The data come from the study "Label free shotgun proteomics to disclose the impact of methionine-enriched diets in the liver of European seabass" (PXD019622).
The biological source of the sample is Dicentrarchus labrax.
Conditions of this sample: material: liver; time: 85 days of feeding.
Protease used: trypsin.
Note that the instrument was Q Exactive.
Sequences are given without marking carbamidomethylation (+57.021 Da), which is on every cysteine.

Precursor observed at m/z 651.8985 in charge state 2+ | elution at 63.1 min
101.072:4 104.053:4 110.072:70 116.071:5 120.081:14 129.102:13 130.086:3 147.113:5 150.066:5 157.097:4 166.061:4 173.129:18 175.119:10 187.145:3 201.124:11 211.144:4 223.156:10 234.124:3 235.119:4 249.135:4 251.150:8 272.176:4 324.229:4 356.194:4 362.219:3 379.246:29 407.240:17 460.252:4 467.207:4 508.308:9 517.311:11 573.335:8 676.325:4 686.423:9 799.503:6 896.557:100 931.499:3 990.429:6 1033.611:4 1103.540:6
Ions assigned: {"y1 +R": 175.119, "y4 +SPT": 460.252, "y5 +I": 573.335, "y6 +I": 686.423, "y7 +L": 799.503, "y8 +P": 896.557, "y9 +H": 1033.611, "y9(2+)": 517.311, "b2 +GV": 157.097, "b4 +LH": 407.240, "y3-NH3": 356.194, "y9-H2O(2+)": 508.308, "a2": 129.102, "a4": 379.246, "int. IS-CO": 173.129, "int. IS": 201.124, "int. PL": 211.144, "int. LH-CO": 223.156, "int. HP": 235.119, "int. LH": 251.150, "int. PLI": 324.229, "imm. H": 110.072}
First choice: GVLHPLIISPTR
Chance of being right: 99%
Close rivals: none
Mods: none
Chemical formula: C60H103N17O15
Calculated mass: 1301.7820 Da
Backbone bonds with an ion: 8 of 11
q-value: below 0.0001
Measured neutral mass: 1301.782 Da